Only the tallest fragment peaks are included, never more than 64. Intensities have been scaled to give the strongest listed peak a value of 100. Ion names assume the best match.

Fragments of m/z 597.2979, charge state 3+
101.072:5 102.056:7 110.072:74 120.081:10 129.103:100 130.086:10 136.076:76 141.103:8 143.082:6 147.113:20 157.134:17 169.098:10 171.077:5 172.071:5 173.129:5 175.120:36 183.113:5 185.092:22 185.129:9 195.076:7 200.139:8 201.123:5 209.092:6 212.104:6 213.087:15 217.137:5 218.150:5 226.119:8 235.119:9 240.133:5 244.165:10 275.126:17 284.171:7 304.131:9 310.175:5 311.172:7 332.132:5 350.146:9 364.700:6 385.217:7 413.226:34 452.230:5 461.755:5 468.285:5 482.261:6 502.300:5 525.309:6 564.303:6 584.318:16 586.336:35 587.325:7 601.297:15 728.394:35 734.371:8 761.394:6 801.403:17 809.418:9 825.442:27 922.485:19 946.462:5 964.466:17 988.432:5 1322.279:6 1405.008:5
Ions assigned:
ion	m/z
immonium E	102.056
immonium H	110.072
immonium F	120.081
y_1	175.120
a_2	217.137
int. HPD	350.146
y_6++	364.700
y_7++	413.226
y_8++	461.755
y_4	502.300
y_6	728.394
y_7	825.442
y_8	922.485
Leading candidate: FPHHPDHPPPEEVVR, probability 0.90
Modified residues: none | Formula: C82H116N24O22 | Precursor error: +1.3 ppm | Bonds covered: 5 of 14 | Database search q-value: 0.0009 | Organism: Neurospora crassa | Neutral mass: 1788.872 Da | Residues whose order the peaks leave open: F1-H7, P10-E11, E12-V14

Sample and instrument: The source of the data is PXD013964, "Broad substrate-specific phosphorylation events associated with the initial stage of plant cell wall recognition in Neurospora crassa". The biological material was derived from Neurospora crassa. Sample details: strain: FGSC 2489; genotype: wild type; medium: Vogel's salts, pre-grown on 2% sucrose; treatment: D-galacturonic acid + L-rhamnose; dose: 1 mM each; time: 2 minute. The protein sample was treated with trypsin for digestion. Instrument: Q Exactive.